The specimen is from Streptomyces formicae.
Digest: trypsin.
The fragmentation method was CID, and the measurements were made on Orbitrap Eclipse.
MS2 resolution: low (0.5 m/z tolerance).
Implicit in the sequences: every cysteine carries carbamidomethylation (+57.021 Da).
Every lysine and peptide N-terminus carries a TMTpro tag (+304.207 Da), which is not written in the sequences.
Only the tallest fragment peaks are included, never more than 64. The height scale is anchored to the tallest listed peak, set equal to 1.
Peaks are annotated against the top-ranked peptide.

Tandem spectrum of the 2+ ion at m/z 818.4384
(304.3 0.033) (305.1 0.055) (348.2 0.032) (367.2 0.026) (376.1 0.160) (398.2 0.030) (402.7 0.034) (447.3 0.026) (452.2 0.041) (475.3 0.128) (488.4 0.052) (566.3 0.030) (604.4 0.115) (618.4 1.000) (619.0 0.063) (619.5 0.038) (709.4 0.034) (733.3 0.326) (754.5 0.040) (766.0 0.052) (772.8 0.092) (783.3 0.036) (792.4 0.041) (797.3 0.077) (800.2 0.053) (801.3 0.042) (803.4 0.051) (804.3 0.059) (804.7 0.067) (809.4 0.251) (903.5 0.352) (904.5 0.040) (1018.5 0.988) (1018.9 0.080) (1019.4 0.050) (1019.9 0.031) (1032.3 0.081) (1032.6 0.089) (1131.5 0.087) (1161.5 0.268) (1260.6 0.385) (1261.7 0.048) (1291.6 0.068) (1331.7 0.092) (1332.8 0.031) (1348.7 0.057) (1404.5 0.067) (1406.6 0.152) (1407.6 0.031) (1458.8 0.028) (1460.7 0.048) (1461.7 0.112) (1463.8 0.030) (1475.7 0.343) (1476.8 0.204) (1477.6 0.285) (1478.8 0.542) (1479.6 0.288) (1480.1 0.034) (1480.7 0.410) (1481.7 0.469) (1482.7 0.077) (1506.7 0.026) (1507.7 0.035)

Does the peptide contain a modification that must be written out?
Modifications to report: none.

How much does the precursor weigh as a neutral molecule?
In daltons, 1634.862, from (m/z − 1.00728) × 2.

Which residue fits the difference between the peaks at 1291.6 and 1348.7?
The gap amounts to 57.1; the matching residue is glycine (G) at residue mass 57.0.

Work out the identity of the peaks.
618.4: y5+
367.2: y6++ +D
452.2: y8++ +AV
1032.6: y9+ +E
1161.5: y10+ +E
1260.6: y11+ +V
376.1: b1+ +A
475.3: b2+ +V
604.4: b3+ +E
804.3: b5+ +EA
1018.5: b7+ +VD
1131.5: b8+ +L
1291.6: b9+ +C
1348.7: b10+ +G
1461.7: b11+ +I
348.2: a1+
447.3: a2+
733.3: y6+ or b4+
903.5: y8+ or b6+
809.4: precursor-H2O++
1261.7: y11+ M+1

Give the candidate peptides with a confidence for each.
AVEEAVDLCGIR
Est. probability: 0.99

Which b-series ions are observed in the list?
b1, b2, b3, b5, b7, b8, b9, b10 and b11.

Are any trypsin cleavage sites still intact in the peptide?
Zero.